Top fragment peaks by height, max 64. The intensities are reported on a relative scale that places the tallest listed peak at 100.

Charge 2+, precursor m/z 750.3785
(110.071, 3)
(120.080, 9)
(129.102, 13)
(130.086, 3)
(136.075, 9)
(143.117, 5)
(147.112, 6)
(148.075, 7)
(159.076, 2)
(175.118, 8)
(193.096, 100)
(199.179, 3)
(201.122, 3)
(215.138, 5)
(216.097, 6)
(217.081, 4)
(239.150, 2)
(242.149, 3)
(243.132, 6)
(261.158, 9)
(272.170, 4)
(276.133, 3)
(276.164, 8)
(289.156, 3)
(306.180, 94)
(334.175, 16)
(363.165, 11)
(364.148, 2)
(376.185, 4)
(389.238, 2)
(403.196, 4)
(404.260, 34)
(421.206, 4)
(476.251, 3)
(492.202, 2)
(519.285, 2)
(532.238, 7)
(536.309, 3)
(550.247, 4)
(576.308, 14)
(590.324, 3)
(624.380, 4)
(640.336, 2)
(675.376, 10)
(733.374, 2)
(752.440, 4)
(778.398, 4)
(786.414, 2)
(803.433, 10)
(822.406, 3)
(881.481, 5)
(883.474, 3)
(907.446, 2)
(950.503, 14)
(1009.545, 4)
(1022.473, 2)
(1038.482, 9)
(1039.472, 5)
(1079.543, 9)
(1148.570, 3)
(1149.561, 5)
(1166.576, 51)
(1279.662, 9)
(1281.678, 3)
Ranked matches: {"[Carbamidomethyl]-YLSEFQVGDTRK": 0.80}
Neutral mass: 1498.742 Da
Ion assignments: 120.080 [imm(F)], 129.102 [y1-H2O], 130.086 [y1-NH3], 136.075 [imm(Y)], 147.112 [y1], 193.096 [a1], 201.122 [int LS], 217.081 [int SE], 276.133 [int FQ], 306.180 [a2], 334.175 [b2], 364.148 [int SEF], 403.196 [b3-H2O], 404.260 [y3], 421.206 [b3], 519.285 [y4], 532.238 [b4-H2O], 550.247 [b4], 576.308 [y5], 640.336 [y11(2+)], 675.376 [y6], 786.414 [y7-NH3], 803.433 [y7], 950.503 [y8], 1079.543 [y9], 1148.570 [y10-H2O], 1166.576 [y10], 1279.662 [y11]

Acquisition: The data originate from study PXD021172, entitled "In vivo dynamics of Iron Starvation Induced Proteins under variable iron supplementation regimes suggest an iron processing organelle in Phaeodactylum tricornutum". In terms of species, the sample is from Phaeodactylum tricornutum. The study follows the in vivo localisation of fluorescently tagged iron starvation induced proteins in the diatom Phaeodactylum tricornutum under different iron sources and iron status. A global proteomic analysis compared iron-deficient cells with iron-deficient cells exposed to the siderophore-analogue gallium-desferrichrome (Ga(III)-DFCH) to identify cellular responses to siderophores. Recorded for this sample: material: cells. Enzymatic digestion was performed using trypsin. Instrument | Q Exactive Plus.